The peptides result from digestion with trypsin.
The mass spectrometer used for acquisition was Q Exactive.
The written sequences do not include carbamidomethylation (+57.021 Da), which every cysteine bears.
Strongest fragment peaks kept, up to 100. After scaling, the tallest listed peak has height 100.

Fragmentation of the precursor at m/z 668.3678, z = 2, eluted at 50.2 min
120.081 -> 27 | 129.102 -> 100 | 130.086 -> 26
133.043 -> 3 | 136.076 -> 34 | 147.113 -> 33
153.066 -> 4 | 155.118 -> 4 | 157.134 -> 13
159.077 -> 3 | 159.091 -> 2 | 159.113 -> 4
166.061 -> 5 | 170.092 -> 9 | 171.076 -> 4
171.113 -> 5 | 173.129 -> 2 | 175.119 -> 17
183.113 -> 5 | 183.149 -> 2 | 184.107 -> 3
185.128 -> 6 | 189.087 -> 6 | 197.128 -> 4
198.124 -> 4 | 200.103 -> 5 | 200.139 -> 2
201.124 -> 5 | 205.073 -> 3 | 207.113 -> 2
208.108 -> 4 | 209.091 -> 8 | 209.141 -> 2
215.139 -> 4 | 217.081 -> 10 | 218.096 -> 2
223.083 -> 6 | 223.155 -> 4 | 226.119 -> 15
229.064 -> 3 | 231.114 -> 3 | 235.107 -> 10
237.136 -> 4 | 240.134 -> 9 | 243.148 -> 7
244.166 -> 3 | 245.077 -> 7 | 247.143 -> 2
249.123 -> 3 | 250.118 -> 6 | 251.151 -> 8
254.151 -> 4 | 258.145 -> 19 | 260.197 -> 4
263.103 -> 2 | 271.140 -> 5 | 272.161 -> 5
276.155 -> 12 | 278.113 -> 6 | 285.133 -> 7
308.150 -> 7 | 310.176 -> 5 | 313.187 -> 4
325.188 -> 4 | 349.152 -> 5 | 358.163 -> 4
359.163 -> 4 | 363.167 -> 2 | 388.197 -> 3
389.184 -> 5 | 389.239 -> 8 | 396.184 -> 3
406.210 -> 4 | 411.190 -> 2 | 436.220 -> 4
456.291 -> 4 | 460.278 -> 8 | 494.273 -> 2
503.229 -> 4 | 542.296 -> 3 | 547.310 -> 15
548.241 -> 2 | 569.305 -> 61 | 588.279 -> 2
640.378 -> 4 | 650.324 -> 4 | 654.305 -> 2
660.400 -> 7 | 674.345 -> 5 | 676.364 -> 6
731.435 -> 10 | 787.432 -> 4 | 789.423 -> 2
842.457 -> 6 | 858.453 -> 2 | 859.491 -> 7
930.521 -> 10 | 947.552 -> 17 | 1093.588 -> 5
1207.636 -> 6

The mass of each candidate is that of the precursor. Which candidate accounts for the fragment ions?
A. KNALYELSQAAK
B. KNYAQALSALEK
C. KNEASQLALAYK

Answer: B, KNYAQALSALEK. b and y ions matched in the spectrum: 4 for A, 14 for B and 5 for C.

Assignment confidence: 99%
Annotation: 129.102 = y1-H2O, 130.086 = y1-NH3, 136.076 = immonium Y, 147.113 = y1, 226.119 = b2-NH3, 243.148 = b2, 254.151 = internal ALS-H2O, 258.145 = y2-H2O, 271.140 = internal AQA, 272.161 = internal ALS, 276.155 = y2, 313.187 = internal QAL, 349.152 = internal NYA, 363.167 = internal YAQ, 388.197 = b3-H2O, 389.184 = b3-NH3, 389.239 = y3, 406.210 = b3, 460.278 = y4, 547.310 = y5, 588.279 = b5-NH3, 660.400 = y6, 731.435 = y7, 789.423 = b7, 842.457 = y8-NH3, 858.453 = b8-H2O, 859.491 = y8, 930.521 = y9, 1093.588 = y10, 1207.636 = y11